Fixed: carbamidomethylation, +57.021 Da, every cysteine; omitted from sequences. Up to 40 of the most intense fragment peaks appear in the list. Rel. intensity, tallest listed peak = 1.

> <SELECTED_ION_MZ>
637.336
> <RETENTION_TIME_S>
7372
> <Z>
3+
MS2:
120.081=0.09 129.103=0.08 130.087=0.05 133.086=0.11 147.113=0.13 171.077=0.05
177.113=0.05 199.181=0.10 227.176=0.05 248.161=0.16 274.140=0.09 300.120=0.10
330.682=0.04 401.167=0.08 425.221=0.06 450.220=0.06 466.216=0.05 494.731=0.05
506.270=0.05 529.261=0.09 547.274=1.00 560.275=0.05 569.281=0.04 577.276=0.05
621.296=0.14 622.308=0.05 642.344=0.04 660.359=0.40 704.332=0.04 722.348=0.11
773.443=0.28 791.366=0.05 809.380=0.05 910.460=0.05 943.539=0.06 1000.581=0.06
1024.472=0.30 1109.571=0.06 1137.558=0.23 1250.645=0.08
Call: TRTFN(deam)TSTGGLLLPSDTK (confident)
Calculated monoisotopic mass: 1908.9793 Da
Intensity explained: 86%
Cleavages seen: 12 of 17
Species: Homo sapiens
Precursor neutral mass: 1908.986 Da
Assigned peaks: 547.274 y5, 660.359 y6, 1024.472 b10, 773.443 y7, 1137.558 b11, 248.161 y2, 621.296 b5, 147.113 y1, 722.348 b6, 199.181 int LL-CO, 300.120 int PSD, 274.140 y5²⁺, 120.081 immonium F, 529.261 y5-H2O, 129.103 y1-H2O, 1250.645 b12, 401.167 int PSDT, 943.539 y9, 450.220 y4, 227.176 int LL, 130.087 y1-NH3, 791.366 b7-H2O, 809.380 b7, 560.275 b11-H2O²⁺, 506.270 b4, 330.682 y6²⁺, 642.344 y6-H2O, 704.332 b6-H2O, 569.281 b11²⁺

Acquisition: The sample material stems from Homo sapiens. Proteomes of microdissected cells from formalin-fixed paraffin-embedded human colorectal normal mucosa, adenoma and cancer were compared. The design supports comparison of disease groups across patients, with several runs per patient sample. Recorded for this sample: material: colorectal tissue, microdissected cells (FFPE); clinical group: adenoma. Proteins were proteolysed with trypsin. How were the ions fragmented? By HCD.